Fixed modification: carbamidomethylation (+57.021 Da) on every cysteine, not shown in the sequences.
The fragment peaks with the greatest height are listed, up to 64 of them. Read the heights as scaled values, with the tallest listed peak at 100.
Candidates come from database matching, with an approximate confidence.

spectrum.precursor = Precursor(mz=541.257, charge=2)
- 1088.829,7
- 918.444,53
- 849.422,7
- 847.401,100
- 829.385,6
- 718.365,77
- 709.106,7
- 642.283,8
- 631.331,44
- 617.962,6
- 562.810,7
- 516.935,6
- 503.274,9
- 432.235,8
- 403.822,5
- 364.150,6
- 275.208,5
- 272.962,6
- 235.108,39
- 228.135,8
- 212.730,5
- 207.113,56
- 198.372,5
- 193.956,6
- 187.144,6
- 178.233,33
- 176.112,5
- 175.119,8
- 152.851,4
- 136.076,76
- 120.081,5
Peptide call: YAESGAAAWR
Assignment confidence: 99%
Could also be: n/a
PTMs: none | Formula: C48H68N14O15 | Calculated mass: 1080.4989 Da | Intensity explained: 77% | Cleavages seen: 7 of 9 | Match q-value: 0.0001
Peak identities:
136.076,imm(Y)
175.119,y1
207.113,a2
235.108,b2
364.150,b3
432.235,y3
503.274,y4
631.331,y6
718.365,y7
847.401,y8
918.444,y9

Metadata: Species listed for the study: Spodoptera frugiperda and Trichoplusia ni. Sample conditions: strain: High Five; material: cells; extract: tryptic peptides, high pH reversed-phase prefractionated; method: MaxQuant Andromeda peak list, HCD FTMS. Proteolysis: trypsin. Processing: isotope clusters collapsed and converted to charge 1; other peaks left as measured.